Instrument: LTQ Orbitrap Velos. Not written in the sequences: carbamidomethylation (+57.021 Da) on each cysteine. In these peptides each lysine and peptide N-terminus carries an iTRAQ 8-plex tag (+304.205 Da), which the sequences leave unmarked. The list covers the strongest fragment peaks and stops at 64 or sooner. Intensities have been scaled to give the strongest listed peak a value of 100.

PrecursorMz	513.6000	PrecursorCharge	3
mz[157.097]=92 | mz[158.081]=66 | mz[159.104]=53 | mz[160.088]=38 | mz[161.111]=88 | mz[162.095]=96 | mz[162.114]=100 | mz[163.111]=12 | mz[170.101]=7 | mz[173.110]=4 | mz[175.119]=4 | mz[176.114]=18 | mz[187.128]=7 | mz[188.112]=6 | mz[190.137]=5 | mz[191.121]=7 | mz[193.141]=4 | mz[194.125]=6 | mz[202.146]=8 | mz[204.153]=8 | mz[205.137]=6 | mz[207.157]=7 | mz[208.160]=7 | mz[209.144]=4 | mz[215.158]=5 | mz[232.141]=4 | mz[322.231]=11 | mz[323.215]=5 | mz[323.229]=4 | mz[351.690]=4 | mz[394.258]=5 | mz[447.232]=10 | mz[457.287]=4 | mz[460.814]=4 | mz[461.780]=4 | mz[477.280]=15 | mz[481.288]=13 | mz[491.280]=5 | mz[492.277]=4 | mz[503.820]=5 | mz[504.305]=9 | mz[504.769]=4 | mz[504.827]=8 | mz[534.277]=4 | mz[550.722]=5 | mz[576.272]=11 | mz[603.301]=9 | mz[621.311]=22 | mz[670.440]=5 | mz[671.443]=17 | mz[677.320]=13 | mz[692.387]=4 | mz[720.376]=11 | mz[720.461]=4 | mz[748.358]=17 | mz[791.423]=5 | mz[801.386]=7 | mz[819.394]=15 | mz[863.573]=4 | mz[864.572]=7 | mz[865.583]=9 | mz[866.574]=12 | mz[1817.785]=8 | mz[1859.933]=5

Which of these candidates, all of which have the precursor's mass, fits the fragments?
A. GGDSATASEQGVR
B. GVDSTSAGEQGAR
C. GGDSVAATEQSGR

C: GGDSVAATEQSGR. A count of matched b and y ions gives 3 for A, 1 for B and 12 for C.

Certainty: 90%
Annotation: 160.088: y3++; 175.119: y1; 232.141: y2; 447.232: y4; 534.277: b3; 576.272: y5; 603.301: b4-H2O; 621.311: b4; 677.320: y6; 692.387: a5; 720.376: b5; 748.358: y7; 791.423: b6; 801.386: y8-H2O; 819.394: y8